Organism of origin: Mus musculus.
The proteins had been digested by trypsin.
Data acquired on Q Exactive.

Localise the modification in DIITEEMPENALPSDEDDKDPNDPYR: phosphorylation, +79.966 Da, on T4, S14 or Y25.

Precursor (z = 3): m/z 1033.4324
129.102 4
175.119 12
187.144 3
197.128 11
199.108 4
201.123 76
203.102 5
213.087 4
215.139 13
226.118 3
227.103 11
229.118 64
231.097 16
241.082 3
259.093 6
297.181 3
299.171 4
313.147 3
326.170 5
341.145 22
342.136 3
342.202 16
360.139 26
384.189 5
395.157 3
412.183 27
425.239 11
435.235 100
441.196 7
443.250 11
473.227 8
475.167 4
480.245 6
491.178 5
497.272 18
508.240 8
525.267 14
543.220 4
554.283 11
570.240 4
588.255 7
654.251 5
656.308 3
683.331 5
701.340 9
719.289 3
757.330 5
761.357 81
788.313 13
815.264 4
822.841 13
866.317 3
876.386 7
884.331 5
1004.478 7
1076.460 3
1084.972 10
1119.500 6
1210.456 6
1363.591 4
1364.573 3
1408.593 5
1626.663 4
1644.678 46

For b4 at 443.250 and b6 at 701.340, S14 gives a match and placement on T4 gives none. The ion evidence from y3 at 435.235, y6 at 761.357 and y8 at 1004.478 matches a modified S14 and not a modification on Y25. Modification site S14, peptide DIITEEMPENALPS(ph)DEDDKDPNDPYR.

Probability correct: 99%
Ions assigned: 175.119 is y1; 187.144 is IT-CO internal; 197.128 is IT-H2O internal; 199.108 is PE-CO internal; 201.123 is a2; 203.102 is TE-CO internal; 213.087 is DP internal; 215.139 is IT internal; 227.103 is PE internal; 229.118 is b2; 231.097 is TE internal; 241.082 is EE-H2O internal; 259.093 is EE internal; 299.171 is NAL internal; 341.145 is PEN internal; 342.202 is b3; 360.139 is TEE internal; 412.183 is PENA internal; 425.239 is b4-H2O; 435.235 is y3; 443.250 is b4; 473.227 is ITEE internal; 491.178 is TEEM internal; 525.267 is PENAL internal; 554.283 is b5-H2O; 683.331 is b6-H2O; 701.340 is b6; 761.357 is y6; 822.841 is y14-H3PO4(2+); 876.386 is y7; 1004.478 is y8; 1084.972 is y19-H3PO4(2+); 1119.500 is y9; 1644.678 is y14-H3PO4